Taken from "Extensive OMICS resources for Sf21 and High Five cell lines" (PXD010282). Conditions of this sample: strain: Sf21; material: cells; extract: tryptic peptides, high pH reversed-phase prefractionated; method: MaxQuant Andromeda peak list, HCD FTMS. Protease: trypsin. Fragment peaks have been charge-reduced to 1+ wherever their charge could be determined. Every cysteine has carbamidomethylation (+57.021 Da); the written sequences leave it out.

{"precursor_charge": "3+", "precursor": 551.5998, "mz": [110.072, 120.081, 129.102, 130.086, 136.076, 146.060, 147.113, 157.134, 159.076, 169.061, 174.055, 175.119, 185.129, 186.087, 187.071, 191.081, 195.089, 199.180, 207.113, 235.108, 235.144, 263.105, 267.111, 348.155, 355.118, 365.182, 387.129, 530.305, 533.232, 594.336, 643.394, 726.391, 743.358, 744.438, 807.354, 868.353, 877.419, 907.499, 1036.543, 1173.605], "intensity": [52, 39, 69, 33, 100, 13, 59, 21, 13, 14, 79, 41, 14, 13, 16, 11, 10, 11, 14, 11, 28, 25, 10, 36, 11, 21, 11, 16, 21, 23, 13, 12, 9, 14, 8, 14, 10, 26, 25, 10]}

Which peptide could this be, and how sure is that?
VYCGHEYTLQNLR, probability 0.99

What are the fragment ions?
immonium H at 110.072, immonium Y at 136.076, y1 at 175.119, a2 at 235.144, internal CGH at 355.118, y4 at 530.305, y5 at 643.394, y6 at 744.438, y7 at 907.499, y8 at 1036.543, y9 at 1173.605

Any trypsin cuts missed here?
No missed sites.